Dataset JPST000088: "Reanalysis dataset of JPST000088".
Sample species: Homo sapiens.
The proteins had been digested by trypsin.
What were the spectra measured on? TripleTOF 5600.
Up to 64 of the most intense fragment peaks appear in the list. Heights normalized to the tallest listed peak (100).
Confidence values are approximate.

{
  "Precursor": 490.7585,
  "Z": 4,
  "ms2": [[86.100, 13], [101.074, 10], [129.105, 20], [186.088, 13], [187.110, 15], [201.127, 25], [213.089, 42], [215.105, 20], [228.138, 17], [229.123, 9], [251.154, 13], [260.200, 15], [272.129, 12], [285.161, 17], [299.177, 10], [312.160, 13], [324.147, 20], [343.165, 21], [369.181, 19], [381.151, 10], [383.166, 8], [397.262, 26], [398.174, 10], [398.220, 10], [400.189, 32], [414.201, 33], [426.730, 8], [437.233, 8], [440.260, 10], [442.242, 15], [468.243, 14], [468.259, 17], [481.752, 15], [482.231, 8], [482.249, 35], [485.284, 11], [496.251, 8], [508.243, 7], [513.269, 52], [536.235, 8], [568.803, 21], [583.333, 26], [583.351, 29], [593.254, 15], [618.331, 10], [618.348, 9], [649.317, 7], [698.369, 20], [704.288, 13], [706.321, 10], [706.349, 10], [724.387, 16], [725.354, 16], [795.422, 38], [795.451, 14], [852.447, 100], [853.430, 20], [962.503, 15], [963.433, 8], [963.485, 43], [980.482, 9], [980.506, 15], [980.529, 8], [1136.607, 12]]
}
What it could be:
* VDINAPDVGVQGPDWHLK, 99%
Molecular formula: C88H134N24O27
Calculated mass: 1958.9850 Da
Error: +10.1 ppm
Share of listed intensity explained: 74%
Backbone bonds with an ion: 12 of 17
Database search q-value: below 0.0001
Source protein: Neuroblast differentiation-associated protein AHNAK (AHNAK, Q09666)
Residues: 2620-2637
Organism: Homo sapiens
Precursor neutral mass: 1959.005 Da
Residues whose order the peaks leave open: V1-D2, I3-N4, P6-D7, G9-V10, L17-K18
Peak assignments: 86.100 [imm. L/I] | 129.105 [y1-18] | 186.088 [NA internal] | 187.110 [a2] | 201.127 [DI-28 internal] | 213.089 [PD internal] | 215.105 [b2] | 228.138 [IN internal] | 229.123 [DI internal] | 251.154 [HL internal] | 260.200 [y2] | 272.129 [DVG internal] | 285.161 [GVQ internal] | 299.177 [INA internal] | 312.160 [PDV internal] | 324.147 [WH internal] | 343.165 [DIN internal] | 369.181 [PDVG internal] | 397.262 [y3] | 398.174 [NAPD internal] | 398.220 [y6^2+] | 414.201 [DINA internal] | 426.730 [y7^2+] | 437.233 [y16^4+] | 442.242 [b4] | 481.752 [y8-18^2+] | 482.231 [y8-17^2+] | 496.251 [b5-17] | 513.269 [b5] | 536.235 [PDWH internal] | 568.803 [y10^2+] | 583.333 [y4] | 618.331 [y11^2+] | 649.317 [PDWHL internal] | 698.369 [y5] | 724.387 [y13^2+] | 725.354 [b7] | 795.422 [y6] | 852.447 [y7] | 962.503 [b10-18] | 963.485 [b10-17] | 980.506 [b10] | 1136.607 [y10]